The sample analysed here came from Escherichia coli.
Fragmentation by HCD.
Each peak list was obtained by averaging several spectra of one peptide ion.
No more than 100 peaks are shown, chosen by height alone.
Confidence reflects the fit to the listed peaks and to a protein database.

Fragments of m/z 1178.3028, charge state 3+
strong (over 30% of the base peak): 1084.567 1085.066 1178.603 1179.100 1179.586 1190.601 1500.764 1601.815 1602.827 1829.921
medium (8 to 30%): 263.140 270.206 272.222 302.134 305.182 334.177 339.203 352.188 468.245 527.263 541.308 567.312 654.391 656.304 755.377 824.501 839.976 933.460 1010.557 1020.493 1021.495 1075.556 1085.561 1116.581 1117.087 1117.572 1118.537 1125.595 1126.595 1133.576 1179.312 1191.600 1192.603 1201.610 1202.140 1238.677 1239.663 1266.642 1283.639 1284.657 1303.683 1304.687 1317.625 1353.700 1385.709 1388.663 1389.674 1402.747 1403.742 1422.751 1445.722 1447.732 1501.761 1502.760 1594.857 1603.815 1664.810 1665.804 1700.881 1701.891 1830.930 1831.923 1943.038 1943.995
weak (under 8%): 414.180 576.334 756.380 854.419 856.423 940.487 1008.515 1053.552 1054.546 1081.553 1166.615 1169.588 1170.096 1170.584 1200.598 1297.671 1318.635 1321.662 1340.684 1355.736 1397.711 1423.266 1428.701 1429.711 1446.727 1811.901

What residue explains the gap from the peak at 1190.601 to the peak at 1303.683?
The spacing of 113.082 matches leucine or isoleucine (L/I), whose residue mass is 113.084.

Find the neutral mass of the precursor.
3531.887 Da. Working: subtract the proton mass 1.00728 from the m/z, then multiply by 3.

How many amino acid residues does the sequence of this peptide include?
33 residues long.

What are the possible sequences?
SVDFLKSYLQTYPFIKSLVLGISGGQDSTLAGK, 0.99

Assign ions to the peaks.
302.13	b3
576.33	y6
933.46	y10
940.49	b8
1020.49	y11
1021.50	y11 isotope
1053.55	b9
1054.55	b9 isotope
1133.58	y12
1190.60	y13
1191.60	y13 isotope
1192.60	y13 2nd isotope
1303.68	y14
1304.69	y14 isotope
1385.71	y15-NH3
1402.75	y15
1403.74	y15 isotope
1428.70	b12-NH3
1429.71	b12-NH3 isotope
1445.72	b12
1446.73	b12 isotope
1447.73	b12 2nd isotope